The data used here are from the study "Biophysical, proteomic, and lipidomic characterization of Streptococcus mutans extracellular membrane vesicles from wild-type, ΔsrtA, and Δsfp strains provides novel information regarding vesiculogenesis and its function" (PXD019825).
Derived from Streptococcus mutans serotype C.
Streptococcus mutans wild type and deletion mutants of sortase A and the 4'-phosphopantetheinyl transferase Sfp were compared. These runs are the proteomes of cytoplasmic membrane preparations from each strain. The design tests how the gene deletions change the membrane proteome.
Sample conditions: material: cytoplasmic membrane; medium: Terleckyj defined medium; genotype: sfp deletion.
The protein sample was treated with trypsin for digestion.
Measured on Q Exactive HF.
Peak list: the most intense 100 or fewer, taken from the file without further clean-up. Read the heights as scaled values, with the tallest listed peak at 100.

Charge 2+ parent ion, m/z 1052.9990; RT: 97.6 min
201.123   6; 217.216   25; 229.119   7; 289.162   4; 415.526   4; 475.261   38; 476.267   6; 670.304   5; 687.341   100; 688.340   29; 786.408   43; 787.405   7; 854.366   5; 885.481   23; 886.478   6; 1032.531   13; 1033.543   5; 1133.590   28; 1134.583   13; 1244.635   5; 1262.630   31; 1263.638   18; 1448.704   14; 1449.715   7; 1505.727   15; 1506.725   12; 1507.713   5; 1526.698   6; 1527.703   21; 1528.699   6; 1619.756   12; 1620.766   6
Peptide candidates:
  VEADANGWETFVVPDSVGGR: near certain
PTMs: none
Elemental formula: C92H137N25O32
Mass error: -1.3 ppm
Bond coverage: 12 of 19
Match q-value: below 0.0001
Protein's organism: Streptococcus mutans
Measured neutral mass: 2103.983 Da
Order not fixed by the main ion series: V1-E2, A3-A5, P14-D15, S16-V17, G18-R20
Explained peaks: 687.34 is y7; 786.41 is y8; 475.26 is y5; 1262.63 is y12; 688.34 is y7 iso1; 1133.59 is y11; 885.48 is y9; 1263.64 is y12 iso1; 1505.73 is y14; 1448.70 is y13; 1134.58 is y11 iso1; 1032.53 is y10; 1619.76 is y15; 1506.73 is y14 iso1; 229.12 is b2; 1449.72 is y13 iso1; 787.41 is y8 iso1; 886.48 is y9 iso1; 476.27 is y5 iso1; 201.12 is a2; 1620.77 is y15 iso1; 1033.54 is y10 iso1; 1244.64 is y12-H2O; 670.30 is y7-NH3; 289.16 is y3